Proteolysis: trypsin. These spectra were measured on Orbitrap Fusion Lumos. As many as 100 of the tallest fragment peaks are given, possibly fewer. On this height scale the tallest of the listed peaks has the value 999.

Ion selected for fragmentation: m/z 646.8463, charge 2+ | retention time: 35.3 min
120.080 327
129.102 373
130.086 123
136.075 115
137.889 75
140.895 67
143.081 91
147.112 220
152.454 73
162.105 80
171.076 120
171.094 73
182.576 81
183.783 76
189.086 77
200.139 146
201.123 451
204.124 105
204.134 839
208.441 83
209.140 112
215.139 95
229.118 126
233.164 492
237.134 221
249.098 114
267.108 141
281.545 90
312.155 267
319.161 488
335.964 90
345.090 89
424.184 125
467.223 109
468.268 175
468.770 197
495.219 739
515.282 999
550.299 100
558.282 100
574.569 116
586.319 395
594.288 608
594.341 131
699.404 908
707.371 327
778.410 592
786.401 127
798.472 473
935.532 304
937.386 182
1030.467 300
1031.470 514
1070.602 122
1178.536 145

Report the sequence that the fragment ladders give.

For precursor m/z 646.8463 and charge 2+: neutral mass 1291.678 Da.

Beginning at water plus a proton (19.018), read the y ions from the C-terminus:
y1 147.112: +128.094 = K
y2 204.134: +57.022 = G
y3 319.161: +115.027 = D
y5 515.282: +196.121 = possibly P + V (order not shown)
y6 586.319: +71.037 = A
y7 699.404: +113.085 = L/I
y8 798.472: +99.068 = V
y9 935.532: +137.060 = H
What remains between the final y ion and the whole peptide (MH+)? 357.15 = an unassigned stretch

b ladder, read from the N-terminal end, beginning with a proton (1.007):
b2 229.118: +228.111 = possibly D + L/I, or E + V, or M + P (order not shown)
b4 495.219: +266.101 = possibly E + H (order not shown)
b5 594.288: +99.069 = V
b6 707.371: +113.083 = L/I
b7 778.410: +71.039 = A

Between the cleavages of b 229.118 and y 935.532, by the precursor mass: 129.04 = E

What the steps support is <228.111>EHVLA<196.121>DGK; they leave the rest open. Mass does not tell L from I, so L stands for either.

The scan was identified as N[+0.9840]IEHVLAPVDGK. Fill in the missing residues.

N[+0.9840]I weighs 228.111, for the gap of 228.111.
PV weighs 196.121, for the gap of 196.121.
Its calculated mass is 1291.677 Da, and the precursor gives 1291.678.

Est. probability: 98%
Fragment annotation: y1 = 147.11, y2 = 204.13, y3 = 319.16, y5 = 515.28, y6 = 586.32, y7 = 699.40, y8 = 798.47, y9 = 935.53, y9^2 = 468.27, b2 = 229.12, b4 = 495.22, b5 = 594.29, b6 = 707.37, b7 = 778.41, y1-H2O = 129.10, y1-NH3 = 130.09, a2 = 201.12, a4 = 467.22, internal HV-CO = 209.14, internal HV = 237.13, internal EH-H2O = 249.10, internal EH = 267.11, internal PVD = 312.16, y9^2 13C = 468.77